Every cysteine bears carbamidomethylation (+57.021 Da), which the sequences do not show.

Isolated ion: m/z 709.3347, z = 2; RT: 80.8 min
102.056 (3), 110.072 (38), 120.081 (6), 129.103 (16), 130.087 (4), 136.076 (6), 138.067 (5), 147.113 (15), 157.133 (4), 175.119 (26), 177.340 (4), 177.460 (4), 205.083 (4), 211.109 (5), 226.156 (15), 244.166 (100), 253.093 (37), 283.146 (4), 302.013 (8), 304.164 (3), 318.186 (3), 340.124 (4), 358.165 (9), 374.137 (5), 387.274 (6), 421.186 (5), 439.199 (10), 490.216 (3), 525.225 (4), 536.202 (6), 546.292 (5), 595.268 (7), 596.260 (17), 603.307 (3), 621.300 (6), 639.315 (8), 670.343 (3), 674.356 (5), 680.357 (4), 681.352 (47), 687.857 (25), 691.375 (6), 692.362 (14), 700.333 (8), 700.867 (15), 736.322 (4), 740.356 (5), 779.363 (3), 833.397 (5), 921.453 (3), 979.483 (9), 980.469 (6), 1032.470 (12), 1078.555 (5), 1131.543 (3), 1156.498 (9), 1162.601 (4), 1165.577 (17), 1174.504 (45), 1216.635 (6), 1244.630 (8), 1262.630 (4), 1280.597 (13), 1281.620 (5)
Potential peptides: {"HDSVSLTW(diox)TDPK": "85%"}
PTMs: dioxidation on W8
Formula: C61H92N16O23
Precursor mass error: +1.9 ppm
Cleavages seen: 8 of 11
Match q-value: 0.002
Protein: Titin (TTN, Q8WZ42)
Position in protein: 21116-21127
Measured neutral mass: 1416.655 Da
Marked peaks: Imm-H at 110.072; y1-H2O at 129.103; y1-NH3 at 130.087; y1 at 147.113; y2-H2O at 226.156; y2 at 244.166; b2 at 253.093; b3 at 340.124; b4-H2O at 421.186; b4 at 439.199; internal TW(diox)TD at 536.202; b6-H2O at 621.300; b6 at 639.315; parent-H2O^2 at 700.333; b7 at 740.356; y6 at 779.363; y8 at 979.483; y9 at 1078.555; b10-H2O at 1156.498; y10 at 1165.577; b10 at 1174.504; y11 at 1280.597

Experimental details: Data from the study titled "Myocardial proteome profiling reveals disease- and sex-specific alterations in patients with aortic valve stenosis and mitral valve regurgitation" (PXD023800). In terms of species, the sample is from Homo sapiens. The sample: run type: pooled QC; method: Q Exactive HF-X, label-free data-dependent acquisition, unfractionated. The proteins underwent trypsin digestion. Peptide fragmentation: HCD.